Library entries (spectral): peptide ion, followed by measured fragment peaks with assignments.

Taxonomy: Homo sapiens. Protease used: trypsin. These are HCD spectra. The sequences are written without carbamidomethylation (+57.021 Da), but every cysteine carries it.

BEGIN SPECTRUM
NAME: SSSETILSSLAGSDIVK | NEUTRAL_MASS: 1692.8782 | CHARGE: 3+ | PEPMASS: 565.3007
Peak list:
123.6303; 2
133.0609; 2
143.1179; 15
147.0768; 5 [a2]
147.1129; 6 [y1]
171.1132; 21
173.0446; 2
175.0716; 11 [b2]
193.0009; 3
201.1230; 2 [internal LS]
240.6408; 2
246.1822; 3 [y2]
270.1457; 3
272.1617; 3 [y5-H2O 2+]
273.8503; 3
294.9602; 2
300.1559; 16
314.5522; 2
345.1936; 3 [y7 2+]
359.6844; 6
364.5834; 3
373.7081; 3
385.2463; 3
394.1980; 3
401.7373; 4 [y8 2+]
428.7095; 5
437.7098; 4
446.9510; 6
464.9585; 4
474.2949; 4 [y4]
488.9685; 42
494.2532; 12
538.7739; 3
545.3156; 4 [y11 2+]
555.8896; 4
587.2695; 10 [b6-H2O]
605.2800; 15 [b6]
618.3471; 72 [y6]
689.3842; 100 [y7]
700.3531; 6 [b7-H2O]
716.4565; 24
718.3635; 10 [b7]
802.4742; 17 [y8]
829.5411; 15
856.4060; 17
874.4180; 12 [b9-H2O]
889.5014; 11 [y9]
958.5814; 24
976.5311; 5 [y10]
977.5290; 5 [y10 13C]
1029.6160; 11
END SPECTRUM
Confidence: 0.99

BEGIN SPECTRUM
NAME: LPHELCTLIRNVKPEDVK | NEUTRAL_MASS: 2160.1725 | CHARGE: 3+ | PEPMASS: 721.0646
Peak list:
101.0715; 8
102.0555; 12 [E immonium]
110.0717; 43 [H immonium]
120.0810; 29
129.1026; 26 [y1-H2O]
130.0865; 13 [y1-NH3]
136.0759; 29
147.1130; 35 [y1]
169.1340; 7
173.1292; 8
183.1497; 11 [a2]
191.1177; 10
199.1808; 6
201.1236; 7
211.1442; 9 [b2]
219.1134; 7
235.1203; 13
239.1141; 9
245.0774; 8
246.1815; 42 [y2]
267.1094; 12
279.0985; 8
408.2069; 14
450.2838; 6
464.7477; 11
500.2661; 6
518.2307; 11
555.7816; 6
558.2683; 6
569.2925; 7 [y5-H2O]
582.7509; 13
587.3069; 12 [y5]
613.3448; 15
629.3058; 7
645.0172; 7
651.0201; 100 [y16 3+]
683.3737; 38 [y17 3+]
687.3093; 8
695.3511; 7
715.0672; 9 [prec-H2O 3+]
715.3955; 15 [y6]
715.7082; 8
728.3762; 13
757.3614; 16
786.4282; 7 [y13 2+]
800.3979; 7
803.3794; 6
806.4160; 7
815.4057; 66
842.9785; 11 [y14 2+]
843.4815; 13 [y14 2+ 13C]
853.4417; 18
901.9620; 6
902.9713; 10
907.5029; 22 [y15 2+]
928.4927; 20 [y8]
958.5021; 8 [b16 2+]
959.0076; 11 [b16 2+ 13C]
976.0236; 18 [y16 2+]
999.5303; 9 [b17-NH3 2+]
1009.5146; 8
1035.4507; 9
1164.5060; 10
1235.5255; 21
END SPECTRUM
Confidence: 0.99

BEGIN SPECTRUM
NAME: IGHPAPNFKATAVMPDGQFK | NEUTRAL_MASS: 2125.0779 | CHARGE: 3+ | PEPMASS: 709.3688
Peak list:
101.0715; 9 [Q immonium]
102.0557; 12
110.0717; 100 [H immonium]
120.0812; 39 [F immonium]
129.1026; 59 [y1-H2O]
130.0865; 23 [y1-NH3]
136.0759; 24
138.0553; 7
138.0665; 8
143.1177; 9 [a2]
147.1128; 34 [y1]
155.0818; 4
171.1131; 7 [b2]
185.1652; 4
187.1080; 8
195.0877; 10 [internal GH]
200.1395; 8 [internal KA]
212.1040; 9 [internal PN]
215.1403; 5
221.1291; 20
226.1183; 5
228.1353; 8
235.1188; 9 [internal HP]
246.1282; 12
251.1516; 7
290.1619; 8 [b3-H2O]
294.1813; 10 [y2]
308.1720; 61 [b3]
398.1654; 7 [internal PDGQ]
476.2610; 12 [b5]
479.2638; 18 [y4]
517.2811; 8 [b10 2+]
550.2471; 8
596.6361; 8
665.3180; 4
667.3437; 14
677.3366; 9
689.0472; 8
691.3418; 55 [y6]
703.3441; 12
704.0242; 4
754.3431; 4
755.3687; 9
776.3914; 8
782.4048; 8
785.4260; 12
789.4309; 8
803.8956; 13
810.4025; 11
822.3797; 23 [y7]
825.9131; 23 [y15 2+]
834.4225; 11 [b8]
851.4445; 4
862.4560; 4
894.4433; 8
909.9675; 28 [y17 2+]
921.4561; 17 [y8]
928.4479; 10
992.4839; 10 [y9]
1093.5458; 18 [y10]
1094.5231; 8
1164.5775; 18 [y11]
1165.5620; 8
1199.5491; 4
END SPECTRUM
Confidence: 0.99

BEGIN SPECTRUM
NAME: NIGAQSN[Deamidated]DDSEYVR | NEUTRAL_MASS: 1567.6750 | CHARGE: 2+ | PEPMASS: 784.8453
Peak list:
101.0715; 22 [Q immonium]
129.0662; 7 [internal GA]
155.1186; 7
161.0692; 4
169.1339; 4
175.1193; 17 [y1]
183.1139; 5
191.1390; 4
200.1396; 100 [a2]
201.1231; 4
228.1344; 63 [b2]
242.1522; 4 [internal IGA]
244.1662; 6
257.1263; 5 [internal GAQ]
285.1557; 39 [b3]
304.7916; 4
342.9095; 3
356.1943; 14 [b4]
375.1625; 4
392.9418; 5
437.2502; 17 [y3]
448.7043; 5
449.0993; 4
452.7959; 4
598.2465; 4 [y10-H2O 2+]
604.5676; 5
653.3260; 17 [y5]
744.8246; 4
759.3232; 5
768.3527; 19 [y6]
773.3526; 5
776.3546; 5
883.3812; 21 [y7]
933.8966; 4
981.4000; 5
998.4111; 36 [y8]
1085.4434; 68 [y9]
1196.4806; 19 [y10-NH3]
1197.5044; 6
1213.4878; 17 [y10]
1284.5226; 7 [y11]
1285.5087; 7
1326.5684; 6
1341.5621; 65 [y12]
END SPECTRUM
Confidence: 0.99